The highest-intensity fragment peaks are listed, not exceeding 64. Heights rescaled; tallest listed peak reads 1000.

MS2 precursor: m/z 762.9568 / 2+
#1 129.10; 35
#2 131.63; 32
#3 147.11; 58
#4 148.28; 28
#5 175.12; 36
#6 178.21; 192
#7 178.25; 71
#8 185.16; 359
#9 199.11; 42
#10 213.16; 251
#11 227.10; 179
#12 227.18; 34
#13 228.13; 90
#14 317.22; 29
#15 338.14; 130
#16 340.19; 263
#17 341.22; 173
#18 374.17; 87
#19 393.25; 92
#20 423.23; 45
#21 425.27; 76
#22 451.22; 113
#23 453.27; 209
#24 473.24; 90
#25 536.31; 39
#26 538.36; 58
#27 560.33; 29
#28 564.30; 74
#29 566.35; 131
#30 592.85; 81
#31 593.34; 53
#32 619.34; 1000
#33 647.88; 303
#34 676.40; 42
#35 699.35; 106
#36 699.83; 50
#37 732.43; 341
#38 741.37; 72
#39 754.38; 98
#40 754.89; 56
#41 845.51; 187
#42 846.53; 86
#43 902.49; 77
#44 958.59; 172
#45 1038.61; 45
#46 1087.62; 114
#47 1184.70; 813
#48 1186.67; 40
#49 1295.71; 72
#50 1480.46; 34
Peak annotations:
147.11  y1
619.34  y5
732.43  y6
845.51  y7
958.59  y8
1087.62  y9
1184.70  y10
592.85  y10^2+
213.16  b2
341.22  b3
129.10  y1-18
1295.71  y11-17
647.88  y11-18^2+
185.16  a2
199.11  int PE-28
227.10  int PE
228.13  int VQ
340.19  int PEL
453.27  int PELL
473.24  int IPDF
566.35  int PELLI
Ranking: {"IVQPELLIPDFIK": "99%"}
Modified residues: none
Formula: C74H121N15O19
Calculated mass: 1523.8963 Da
Precursor mass error: +1.8 ppm
From protein: Uncharacterized protein (I4F81_005787, A0ACC3BZE2)
Neutral mass: 1523.899 Da
Specificity: one end was not made by the enzyme

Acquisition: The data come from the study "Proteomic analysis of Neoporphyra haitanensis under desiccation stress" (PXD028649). The sample comes from Pyropia haitanensis. Sample conditions: material: thalli; treatment: desiccation to 5% relative water content. Protease: trypsin. Fragment spectra were generated by HCD and measured on Orbitrap Fusion Lumos.